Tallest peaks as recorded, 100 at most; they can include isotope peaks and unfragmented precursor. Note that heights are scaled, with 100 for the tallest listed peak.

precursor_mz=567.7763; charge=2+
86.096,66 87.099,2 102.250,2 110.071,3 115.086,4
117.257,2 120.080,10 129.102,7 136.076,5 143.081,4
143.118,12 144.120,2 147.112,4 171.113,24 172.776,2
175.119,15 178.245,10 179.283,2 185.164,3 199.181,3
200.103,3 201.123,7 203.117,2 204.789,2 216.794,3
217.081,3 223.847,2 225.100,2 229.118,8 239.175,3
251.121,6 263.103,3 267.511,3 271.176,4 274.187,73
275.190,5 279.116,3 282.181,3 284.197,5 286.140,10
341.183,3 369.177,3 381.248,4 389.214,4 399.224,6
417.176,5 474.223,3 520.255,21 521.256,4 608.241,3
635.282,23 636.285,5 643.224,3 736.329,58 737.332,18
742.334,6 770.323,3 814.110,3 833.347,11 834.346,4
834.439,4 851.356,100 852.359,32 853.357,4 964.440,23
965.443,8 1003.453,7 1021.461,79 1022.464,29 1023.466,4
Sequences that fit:
1. LGLDTDMDVR | 0.99
Mods: none | Molecular formula: C46H79N13O18S | Theoretical neutral mass: 1133.5387 Da | Precursor error: -0.6 ppm | Bond coverage: 9 of 9 | From protein: DNA-directed RNA polymerase (rpoB, K4LMZ7) | Position in protein: 358-367 | Species: Prevotella intermedia | Order not shown by the fragments: none
Fragment matches:
y(7): 851.356
y(9): 1021.461
y(2): 274.187
Imm-L/I: 86.096
y(6): 736.329
y(7) iso1: 852.359
y(9) iso1: 1022.464
b(2): 171.113
y(8): 964.440
y(5): 635.282
y(4): 520.255
y(6) iso1: 737.332
y(1): 175.119
a(2): 143.118
y(7)-18: 833.347
int. GLD: 286.140
y(8) iso1: 965.443
int. LD: 229.118
int. LD-28: 201.123
y(9)-18: 1003.453
b(4): 399.224
y(2) iso1: 275.190
y(7)-18^2: 417.176
b(3): 284.197
y(5) iso1: 636.285
y(4) iso1: 521.256
y(9) iso2: 1023.466
y(7) iso2: 853.357
y(7)-18 iso1: 834.346
y(3): 389.214
int. DT: 217.081
Imm-L/I iso1: 87.099
a(2) iso1: 144.120

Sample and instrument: The biological source of the sample is Prevotella intermedia ATCC 25611 = DSM 20706. Cells lysed and fractionated; SDS-PAGE into 12 gel segments, in-gel trypsin digestion; Dionex UHPLC with Orbitrap Fusion Lumos, FAIMS, HCD/CID/ETD/EThcD. Recorded for this sample: strain: ATCC 25611. Digestion enzyme: trypsin. The data come from Orbitrap Fusion Lumos.